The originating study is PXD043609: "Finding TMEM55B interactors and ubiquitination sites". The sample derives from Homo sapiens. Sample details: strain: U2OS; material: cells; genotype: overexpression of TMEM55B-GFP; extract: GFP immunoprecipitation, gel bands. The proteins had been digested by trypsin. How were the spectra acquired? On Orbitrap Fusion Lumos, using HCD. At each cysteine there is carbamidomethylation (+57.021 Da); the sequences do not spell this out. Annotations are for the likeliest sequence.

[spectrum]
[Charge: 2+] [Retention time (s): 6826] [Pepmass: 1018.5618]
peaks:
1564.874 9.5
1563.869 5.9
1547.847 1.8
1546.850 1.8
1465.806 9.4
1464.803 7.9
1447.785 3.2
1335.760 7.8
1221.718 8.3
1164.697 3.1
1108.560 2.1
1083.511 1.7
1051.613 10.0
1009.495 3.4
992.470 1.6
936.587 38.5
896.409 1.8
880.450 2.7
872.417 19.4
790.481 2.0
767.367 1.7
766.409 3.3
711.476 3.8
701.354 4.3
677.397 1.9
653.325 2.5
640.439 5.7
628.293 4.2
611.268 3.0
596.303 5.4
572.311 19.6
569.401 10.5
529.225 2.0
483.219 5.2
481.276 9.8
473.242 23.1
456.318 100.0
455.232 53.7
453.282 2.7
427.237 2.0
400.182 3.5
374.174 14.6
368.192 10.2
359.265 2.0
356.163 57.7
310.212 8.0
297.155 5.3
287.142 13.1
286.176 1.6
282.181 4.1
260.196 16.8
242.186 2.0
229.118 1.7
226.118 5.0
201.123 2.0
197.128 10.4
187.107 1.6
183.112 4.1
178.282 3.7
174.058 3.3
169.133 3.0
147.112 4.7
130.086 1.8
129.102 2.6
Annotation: 147.112 [y1 +K] | 260.196 [y2 +I] | 359.265 [y3 +V] | 456.318 [y4 +P] | 569.401 [y5 +I] | 640.439 [y6 +A] | 711.476 [y7 +A] | 936.587 [y9 +PQ] | 1051.613 [y10 +D] | 1164.697 [y11 +L] | 1221.718 [y12 +G] | 1335.760 [y13 +N] | 1464.803 [y14 +E] | 1563.869 [y15 +V] | 174.058 [b1 +[Acetyl]-M] | 287.142 [b2 +L] | 374.174 [b3 +S] | 473.242 [b4 +V] | 572.311 [b5 +V] | 701.354 [b6 +E] | 872.417 [b8 +NG] | 129.102 [y1-H2O] | 130.086 [y1-NH3] | 242.186 [y2-H2O] | 1447.785 [y14-NH3] | 1546.850 [y15-NH3] | 356.163 [b3-H2O] | 455.232 [b4-H2O] | 169.133 [int(PV-CO)] | 183.112 [int(LS-H2O)] | 187.107 [int(SV)] | 197.128 [int(PV)] | 201.123 [int(LS)] | 226.118 [int(PQ)] | 229.118 [int(VE)] | 282.181 [int(AIP)] | 286.176 [int(SVV)] | 297.155 [int(PQA)] | 310.212 [int(IPV)] | 368.192 [int(PQAA)] | 400.182 [int(VENG)] | 481.276 [int(PQAAI)] | 1465.806 [y14 isotope] | 1547.847 [y15-NH3 isotope] | 1564.874 [y15 isotope]
Top candidate: [Acetyl]-MLSVVENGLDPQAAIPVIK
Assignment confidence: 99%
Elemental formula: C91H154N22O28S; Explained intensity: 91%; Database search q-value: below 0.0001; From protein: Pleckstrin homology domain-containing family M member 1 (PLEKHM1, Q9Y4G2); Taxon: Homo sapiens; Measured neutral mass: 2035.109 Da; Residues the ladder does not order: P11-Q12